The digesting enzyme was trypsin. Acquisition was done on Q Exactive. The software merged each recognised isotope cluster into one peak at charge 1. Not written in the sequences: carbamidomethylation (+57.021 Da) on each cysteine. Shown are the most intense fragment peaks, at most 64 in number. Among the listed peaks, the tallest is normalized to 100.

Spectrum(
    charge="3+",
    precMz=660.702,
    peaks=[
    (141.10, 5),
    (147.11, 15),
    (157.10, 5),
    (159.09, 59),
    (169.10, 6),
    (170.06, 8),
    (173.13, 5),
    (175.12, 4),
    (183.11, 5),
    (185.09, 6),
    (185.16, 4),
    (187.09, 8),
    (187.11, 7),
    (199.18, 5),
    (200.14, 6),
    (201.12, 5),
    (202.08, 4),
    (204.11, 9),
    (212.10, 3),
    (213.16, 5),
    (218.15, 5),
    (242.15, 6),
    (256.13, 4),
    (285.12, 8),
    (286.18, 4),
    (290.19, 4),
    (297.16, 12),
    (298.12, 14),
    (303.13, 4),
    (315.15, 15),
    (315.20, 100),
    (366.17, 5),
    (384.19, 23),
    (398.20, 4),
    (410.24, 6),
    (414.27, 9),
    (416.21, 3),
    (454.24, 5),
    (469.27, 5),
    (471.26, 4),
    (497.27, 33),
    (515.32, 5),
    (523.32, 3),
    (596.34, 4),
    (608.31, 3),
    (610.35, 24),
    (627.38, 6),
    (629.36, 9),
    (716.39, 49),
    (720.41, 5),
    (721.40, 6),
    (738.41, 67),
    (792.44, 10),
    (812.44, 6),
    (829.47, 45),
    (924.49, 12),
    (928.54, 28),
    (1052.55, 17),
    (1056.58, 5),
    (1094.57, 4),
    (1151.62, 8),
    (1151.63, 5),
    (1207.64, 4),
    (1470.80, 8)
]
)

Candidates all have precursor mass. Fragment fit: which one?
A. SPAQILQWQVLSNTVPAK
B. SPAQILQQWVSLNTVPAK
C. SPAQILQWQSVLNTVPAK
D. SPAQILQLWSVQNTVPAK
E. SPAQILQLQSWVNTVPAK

A fits best. In terms of matched b and y ions, the counts are 18 for A, 16 for B, 15 for C, 12 for D and 12 for E.

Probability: 99%
Fragment assignments: 141.10 is int PA-CO; 147.11 is y1; 157.10 is a2; 159.09 is imm W; 169.10 is int PA; 185.09 is b2; 185.16 is int VL-CO; 200.14 is y2-H2O; 201.12 is y2-NH3; 202.08 is int SN; 213.16 is int VL; 218.15 is y2; 242.15 is int QI; 256.13 is b3; 285.12 is int SNT-H2O; 297.16 is int PAQ; 303.13 is int SNT; 315.15 is int QW; 315.20 is y3; 384.19 is b4; 410.24 is int PAQI; 414.27 is y4; 416.21 is int LSNT; 469.27 is a5; 497.27 is b5; 515.32 is y5; 523.32 is int PAQIL; 610.35 is b6; 629.36 is y6; 716.39 is y7; 720.41 is b7-H2O; 738.41 is b7; 812.44 is y8-NH3; 829.47 is y8; 924.49 is b8; 928.54 is y9; 1052.55 is b9; 1151.62 is b10